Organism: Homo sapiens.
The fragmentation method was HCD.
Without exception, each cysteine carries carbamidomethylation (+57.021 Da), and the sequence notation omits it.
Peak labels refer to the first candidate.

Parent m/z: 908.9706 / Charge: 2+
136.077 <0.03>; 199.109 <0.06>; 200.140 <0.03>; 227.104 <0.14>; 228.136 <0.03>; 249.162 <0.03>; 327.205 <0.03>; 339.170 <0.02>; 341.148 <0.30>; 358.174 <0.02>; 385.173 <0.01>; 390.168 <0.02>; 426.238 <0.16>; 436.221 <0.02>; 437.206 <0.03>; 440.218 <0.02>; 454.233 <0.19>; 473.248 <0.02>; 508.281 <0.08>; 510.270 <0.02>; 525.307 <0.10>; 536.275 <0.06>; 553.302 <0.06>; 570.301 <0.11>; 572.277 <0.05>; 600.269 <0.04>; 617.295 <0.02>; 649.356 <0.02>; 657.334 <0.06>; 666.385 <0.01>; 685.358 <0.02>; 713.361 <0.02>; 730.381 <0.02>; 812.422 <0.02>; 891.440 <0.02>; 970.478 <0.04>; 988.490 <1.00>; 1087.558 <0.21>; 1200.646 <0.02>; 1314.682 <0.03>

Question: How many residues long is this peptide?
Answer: The peptide is 17 residues long.

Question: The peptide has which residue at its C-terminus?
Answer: It is arginine (R).

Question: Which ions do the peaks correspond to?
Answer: y5 473.248 | y6 570.301 | y7 657.334 | y9 891.440 | y10 988.490 | y11 1087.558 | y12 1200.646 | y13 1314.682 | b5 617.295 | b6 730.381 | y10-18 970.478 | b5-17 600.269 | b6-17 713.361 | b7-17 812.422 | a2 249.162 | int. PE-28 199.109 | int. NI-28 200.140 | int. PE 227.104 | int. NI 228.136 | int. NIV 327.205 | int. SPGP 339.170 | int. PEN 341.148 | int. YPE 390.168 | int. PENI 454.233 | int. PENIV 553.302 | Y immonium 136.077

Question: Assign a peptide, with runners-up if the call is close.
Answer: LYPENIVPSFSPGPSGR
Posterior probability: 99%

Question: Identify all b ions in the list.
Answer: b5 and b6.

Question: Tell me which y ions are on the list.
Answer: y5, y6, y7, y9, y10, y11, y12 and y13.

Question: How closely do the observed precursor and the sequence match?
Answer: Against the calculated m/z of 908.9651, the error is +6.1 ppm.